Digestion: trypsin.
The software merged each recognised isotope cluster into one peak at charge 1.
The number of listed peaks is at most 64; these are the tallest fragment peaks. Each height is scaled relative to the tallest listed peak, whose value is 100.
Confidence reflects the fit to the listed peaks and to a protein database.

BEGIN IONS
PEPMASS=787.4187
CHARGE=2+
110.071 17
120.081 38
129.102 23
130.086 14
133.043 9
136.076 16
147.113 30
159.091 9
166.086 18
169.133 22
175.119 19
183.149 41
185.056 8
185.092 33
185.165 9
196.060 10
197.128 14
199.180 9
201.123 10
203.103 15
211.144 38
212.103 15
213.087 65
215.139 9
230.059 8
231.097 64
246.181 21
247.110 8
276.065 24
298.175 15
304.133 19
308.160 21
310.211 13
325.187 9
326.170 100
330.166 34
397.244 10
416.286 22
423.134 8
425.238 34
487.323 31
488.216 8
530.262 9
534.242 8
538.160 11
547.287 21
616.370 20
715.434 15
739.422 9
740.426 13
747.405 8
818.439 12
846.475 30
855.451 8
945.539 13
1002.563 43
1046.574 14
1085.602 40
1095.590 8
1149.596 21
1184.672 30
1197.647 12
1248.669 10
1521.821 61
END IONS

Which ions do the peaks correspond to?
129.102 (y1-H2O); 130.086 (y1-NH3); 147.113 (y1); 185.092 (a2); 213.087 (b2); 246.181 (y2); 298.175 (a3); 304.133 (int(VM[Oxidation]G)); 308.160 (b3-H2O); 310.211 (int(PIV)); 326.170 (b3); 397.244 (a4); 416.286 (y4); 425.238 (b4); 487.323 (y5); 616.370 (y6); 715.434 (y7); 846.475 (y8); 945.539 (y9); 1002.563 (y10); 1085.602 (y11-CH4SO); 1149.596 (y11); 1184.672 (y12-CH4SO); 1248.669 (y12)

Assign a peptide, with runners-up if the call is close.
{"DPIVM[Oxidation]GVMVEAGIVK": "99%"}

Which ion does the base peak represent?
m/z 326.170: b3, the first 3 residues (DPI), charge 1+.

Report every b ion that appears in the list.
b2, b3 and b4.